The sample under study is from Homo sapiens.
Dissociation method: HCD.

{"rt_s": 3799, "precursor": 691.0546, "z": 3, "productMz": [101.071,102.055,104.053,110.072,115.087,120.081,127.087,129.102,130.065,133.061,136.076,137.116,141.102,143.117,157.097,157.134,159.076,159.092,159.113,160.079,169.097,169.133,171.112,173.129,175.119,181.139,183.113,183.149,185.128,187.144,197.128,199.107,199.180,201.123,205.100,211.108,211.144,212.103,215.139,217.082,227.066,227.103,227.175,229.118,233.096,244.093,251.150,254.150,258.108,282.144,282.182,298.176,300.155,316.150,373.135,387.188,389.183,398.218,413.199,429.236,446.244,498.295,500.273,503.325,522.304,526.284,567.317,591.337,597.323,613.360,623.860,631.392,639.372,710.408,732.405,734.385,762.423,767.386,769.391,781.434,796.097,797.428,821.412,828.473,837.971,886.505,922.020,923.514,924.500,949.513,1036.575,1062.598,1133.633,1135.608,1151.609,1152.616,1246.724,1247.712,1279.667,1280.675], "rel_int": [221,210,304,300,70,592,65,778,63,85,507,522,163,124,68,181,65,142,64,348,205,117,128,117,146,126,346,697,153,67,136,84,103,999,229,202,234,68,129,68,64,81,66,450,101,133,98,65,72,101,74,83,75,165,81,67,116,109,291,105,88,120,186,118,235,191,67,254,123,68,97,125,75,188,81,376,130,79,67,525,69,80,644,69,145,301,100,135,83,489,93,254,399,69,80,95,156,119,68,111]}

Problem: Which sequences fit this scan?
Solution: EVAPISDIIAIKSPDTFVR (firm)

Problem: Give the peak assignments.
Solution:
201.123,a2
821.412,y7
120.081,imm. F
781.434,y14(2+)
949.513,y8
229.118,b2
1133.633,y10
734.385,y6
886.505,y16(2+)
1062.598,y9
591.337,y16(3+)
522.304,y4
102.055,a1
211.108,b2-H2O
526.284,internal PISDI
316.150,internal ISD
1246.724,y11
175.119,y1
837.971,y15(2+)
597.323,b6
429.236,internal ISDI
282.144,b3-H2O
922.020,y17(2+)
623.860,y11(2+)
298.176,internal PIS
300.155,b3
639.372,internal PISDII
282.182,internal API
567.317,y10(2+)